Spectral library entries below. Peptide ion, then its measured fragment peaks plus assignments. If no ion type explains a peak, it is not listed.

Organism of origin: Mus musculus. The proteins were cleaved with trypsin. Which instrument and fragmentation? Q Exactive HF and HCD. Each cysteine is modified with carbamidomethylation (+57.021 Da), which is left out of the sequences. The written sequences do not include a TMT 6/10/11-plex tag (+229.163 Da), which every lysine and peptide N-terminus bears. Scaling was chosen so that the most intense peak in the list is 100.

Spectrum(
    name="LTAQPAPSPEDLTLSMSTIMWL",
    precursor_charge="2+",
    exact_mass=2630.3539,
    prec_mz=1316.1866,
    peakList={104.05: (2.8, "imm. M"), 159.09: (5.7, "imm. W"), 187.14: (1.5, "int(LT-28)"), 197.13: (1.3, "int(LT-18)"), 201.12: (1.6, "int(LS)"), 215.14: (3.0, "int(LT)"), 219.08: (2.8, "int(SM)"), 227.10: (1.9, "int(PE)"), 230.17: (4.2, "whole tag"), 284.16: (5.5, "int(TLS-18)"), 290.13: (5.9, "int(MW-28)"), 302.17: (3.2, "int(TLS)"), 315.26: (1.8, "a1"), 318.13: (7.2, "int(MW)"), 318.18: (5.6, "y2"), 342.13: (7.8, "int(PED)"), 343.25: (6.3, "b1"), 411.19: (2.9, "int(PSPE)"), 433.21: (2.1, "int(TLSM)"), 444.30: (4.9, "b2"), 449.22: (1.5, "y3"), 455.21: (4.4, "int(PEDL)"), 487.34: (1.4, "a3"), 515.34: (14.3, "b3"), 526.22: (16.7, "int(PSPED)"), 556.26: (5.0, "int(PEDLT)"), 615.40: (4.8, "a4"), 639.30: (8.7, "int(PSPEDL)"), 643.40: (79.5, "b4"), 740.45: (4.5, "b5"), 783.49: (5.6, "a6"), 811.49: (100.0, "b6"), 908.54: (1.8, "b7"), 977.57: (2.1, "b8-18"), 978.56: (1.6, "b8-17"), 995.57: (41.1, "b8"), 1221.67: (6.3, "b10"), 1336.70: (9.8, "b11"), 1449.78: (7.3, "b12"), 1532.82: (1.6, "b13-18"), 1533.82: (1.9, "b13-18 M+1"), 1550.83: (5.7, "b13"), 1663.91: (2.9, "b14"), 1750.95: (1.3, "b15")}
)
Probability correct: 0.99

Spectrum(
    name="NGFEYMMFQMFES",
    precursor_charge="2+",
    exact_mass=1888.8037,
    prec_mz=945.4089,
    peakList={101.07: (13.1, "imm. Q"), 104.05: (48.3, "imm. M"), 120.08: (70.8, "imm. F"), 136.08: (9.3, "imm. Y"), 217.08: (13.9, "y2-18"), 230.17: (6.2, "whole tag"), 235.09: (4.6, "y2"), 364.15: (5.8, "y3-18"), 407.17: (13.8, "int(MFQ)"), 548.30: (7.7, "b3"), 649.35: (4.2, "a4"), 677.35: (40.4, "b4"), 812.41: (6.7, "a5"), 840.41: (74.8, "b5"), 943.45: (8.6, "a6"), 971.45: (100.0, "b6"), 1074.50: (6.8, "a7"), 1102.49: (79.8, "b7"), 1221.56: (5.3, "a8"), 1249.56: (20.3, "b8"), 1377.62: (16.9, "b9")}
)
Probability correct: 0.99

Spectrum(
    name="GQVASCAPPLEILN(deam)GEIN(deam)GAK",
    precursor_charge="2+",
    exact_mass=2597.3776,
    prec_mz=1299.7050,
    peakList={102.05: (1.9, "imm. E"), 230.17: (13.6, "whole tag"), 287.19: (2.5, "b1"), 376.28: (16.0, "y1"), 387.26: (2.6, "a2"), 415.25: (11.6, "b2"), 437.24: (4.4, "int(PPLE)"), 447.31: (5.8, "y2"), 486.32: (8.4, "a3"), 504.33: (100.0, "y3"), 514.32: (15.8, "b3"), 550.32: (3.6, "int(PPLEI)"), 557.36: (1.9, "a4"), 585.36: (18.4, "b4"), 601.35: (1.4, "y4-18"), 602.34: (1.9, "y4-17"), 619.36: (38.0, "y4"), 644.39: (1.9, "a5"), 654.38: (1.2, "b5-18"), 663.41: (4.1, "int(PPLEIL)"), 672.39: (12.0, "b5"), 732.45: (9.5, "y5"), 804.43: (10.3, "a6"), 814.41: (4.9, "b6-18"), 832.42: (35.5, "b6"), 848.47: (6.3, "y14(2+)"), 861.49: (3.0, "y6"), 875.46: (12.9, "a7"), 885.44: (1.3, "b7-18"), 900.50: (2.7, "y7-18"), 903.46: (61.7, "b7"), 918.51: (55.3, "y7"), 1000.51: (4.7, "b8"), 1015.53: (2.4, "y8-18"), 1016.51: (1.9, "y8-17"), 1033.54: (26.7, "y8"), 1128.61: (1.4, "y9-18"), 1146.62: (9.4, "y9"), 1182.66: (1.8, "a10"), 1210.65: (3.6, "b10"), 1259.71: (5.2, "y10"), 1290.69: (4.1, "parent-18(2+)"), 1339.69: (10.4, "b11"), 1388.75: (2.3, "y11"), 1452.77: (7.6, "b12"), 1565.86: (9.8, "b13"), 1598.88: (3.6, "y13"), 1677.93: (2.9, "y14-18"), 1680.89: (15.3, "b14"), 1695.94: (15.4, "y14"), 1766.98: (1.9, "y15"), 1866.95: (2.4, "b16"), 1980.04: (1.8, "b17"), 2014.05: (1.2, "y17"), 2095.06: (5.1, "b18")}
)
Probability correct: 0.99

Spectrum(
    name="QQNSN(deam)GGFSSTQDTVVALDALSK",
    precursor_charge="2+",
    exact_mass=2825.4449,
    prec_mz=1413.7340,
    peakList={230.17: (44.5, "whole tag"), 330.23: (6.7, "a1"), 358.23: (25.8, "b1"), 376.28: (34.7, "y1"), 458.29: (4.5, "a2"), 463.31: (37.6, "y2"), 486.29: (21.1, "b2"), 572.34: (3.9, "a3"), 576.39: (16.8, "y3"), 600.33: (15.6, "b3"), 647.43: (73.0, "y4"), 659.37: (5.7, "a4"), 687.36: (17.1, "b4"), 762.46: (25.2, "y5"), 784.38: (2.4, "b5-18"), 785.36: (6.5, "b5-17"), 802.39: (100.0, "b5"), 842.38: (2.5, "b6-17"), 859.41: (7.2, "b6"), 875.54: (18.5, "y6"), 916.43: (6.5, "b7"), 946.58: (35.5, "y7"), 1035.50: (4.0, "a8"), 1045.65: (18.2, "y8"), 1063.50: (11.4, "b8"), 1144.72: (5.8, "y9"), 1150.53: (6.2, "b9"), 1237.57: (4.4, "b10"), 1245.77: (17.2, "y10"), 1338.61: (4.0, "b11"), 1342.79: (2.0, "y11-18"), 1360.80: (4.9, "y11"), 1404.73: (6.3, "parent-18(2+)"), 1405.22: (18.2, "parent-17(2+)"), 1466.66: (2.8, "b12"), 1488.85: (2.6, "y12"), 1581.70: (10.7, "b13"), 1589.89: (2.0, "y13"), 1590.90: (2.5, "y13 M+1"), 1676.92: (2.3, "y14"), 1677.93: (2.9, "y14 M+1"), 1682.75: (2.6, "b14"), 1781.81: (4.9, "b15"), 1880.89: (5.3, "b16"), 1951.93: (2.1, "b17"), 1952.92: (3.3, "b17 M+1"), 2025.07: (9.6, "y18"), 2180.04: (3.7, "b19")}
)
Probability correct: 0.99

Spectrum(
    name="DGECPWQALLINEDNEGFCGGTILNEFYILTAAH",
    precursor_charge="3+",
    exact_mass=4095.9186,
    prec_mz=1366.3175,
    peakList={110.07: (23.1, "imm. H"), 120.08: (7.7, "imm. F"), 133.04: (5.1, "imm. C(cam)"), 156.08: (70.5, "y1"), 199.18: (5.1, "int(LL-28)"), 200.10: (4.4, "y4(2+)"), 209.10: (6.2, "y2-18"), 216.10: (4.8, "int(GGT)"), 226.08: (4.7, "int(NE-18)"), 227.11: (30.2, "y2"), 227.18: (5.1, "int(LL)"), 228.13: (5.7, "int(IN)"), 230.17: (6.8, "whole tag"), 244.09: (16.2, "int(NE)"), 256.14: (6.2, "int(PW-28)"), 275.08: (4.7, "int(CGG)"), 284.14: (8.5, "int(PW)"), 298.15: (23.9, "y3"), 301.11: (4.1, "int(NEG)"), 341.11: (4.3, "int(NED-18)"), 345.20: (10.7, "b1"), 357.18: (7.1, "int(INE)"), 357.21: (3.8, "int(LTAA)"), 359.12: (10.4, "int(NED)"), 376.13: (5.0, "int(CGGT)"), 391.16: (9.3, "int(NEF)"), 399.20: (42.8, "y4"), 412.20: (22.3, "int(PWQ)"), 470.26: (4.0, "int(LINE)"), 473.16: (4.9, "int(NEDN)"), 483.23: (6.7, "int(PWQA)"), 494.27: (6.6, "y5-18"), 503.27: (5.5, "a3"), 512.28: (47.1, "y5"), 531.26: (28.5, "b3"), 554.22: (6.4, "int(NEFY)"), 625.37: (25.2, "y6"), 663.30: (17.6, "a4"), 691.29: (100.0, "b4"), 709.40: (4.1, "int(PWQALL)"), 788.35: (6.4, "b5"), 788.43: (19.7, "y7"), 935.50: (14.0, "y8"), 946.43: (16.9, "a6"), 974.43: (38.7, "b6"), 1064.54: (9.6, "y9"), 1074.49: (11.3, "a7"), 1102.48: (59.8, "b7"), 1145.53: (5.3, "a8"), 1155.51: (3.8, "b8-18"), 1173.52: (67.9, "b8"), 1178.59: (19.2, "y10"), 1258.62: (6.0, "a9"), 1286.61: (71.9, "b9"), 1291.67: (21.4, "y11"), 1371.70: (4.0, "a10"), 1382.67: (3.9, "b10-17"), 1399.69: (56.5, "b10"), 1404.76: (5.6, "y12"), 1405.76: (6.1, "y12 M+1"), 1512.77: (35.4, "b11"), 1619.84: (6.7, "y15"), 1626.82: (4.9, "b12")}
)
Probability correct: 0.99

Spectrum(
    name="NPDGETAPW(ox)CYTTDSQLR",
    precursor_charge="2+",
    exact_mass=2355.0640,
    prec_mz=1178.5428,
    peakList={158.09: (2.0, "y1-17"), 175.12: (12.4, "y1"), 230.17: (39.3, "whole tag"), 271.18: (2.5, "y2-17"), 288.20: (2.0, "y2"), 316.22: (17.2, "a1"), 344.21: (70.4, "b1"), 399.15: (4.3, "int(PDGE)"), 441.27: (7.9, "b2"), 503.29: (49.4, "y4"), 539.27: (3.1, "b3-17"), 556.29: (100.0, "b3"), 571.24: (4.5, "int(PDGETA)"), 613.32: (2.9, "b4"), 618.32: (3.8, "y5"), 714.36: (2.5, "a5"), 719.37: (3.9, "y6"), 742.36: (7.7, "b5"), 820.42: (6.0, "y7"), 825.40: (3.0, "b6-18"), 843.40: (7.7, "b6"), 886.45: (5.2, "a7"), 896.44: (3.3, "b7-18"), 914.44: (23.4, "b7"), 983.48: (5.9, "y8"), 997.93: (2.1, "y17-18(2+)"), 1006.94: (9.1, "y17(2+)"), 1011.50: (2.9, "b8"), 1169.53: (12.0, "parent-18(2+)"), 1170.03: (20.8, "parent-17(2+)"), 1213.57: (2.0, "b9"), 1327.57: (10.1, "y10-18"), 1345.58: (3.1, "y10"), 1424.62: (2.7, "y11-18"), 1425.63: (4.2, "y11-18 M+1"), 1442.64: (25.0, "y11"), 1513.68: (6.1, "y12"), 1614.72: (5.6, "y13"), 1782.78: (4.7, "y15-18"), 1800.79: (36.5, "y15"), 1853.80: (3.9, "b14"), 1915.83: (3.9, "y16"), 1994.86: (3.5, "y17-18"), 2012.86: (10.3, "y17")}
)
Probability correct: 0.90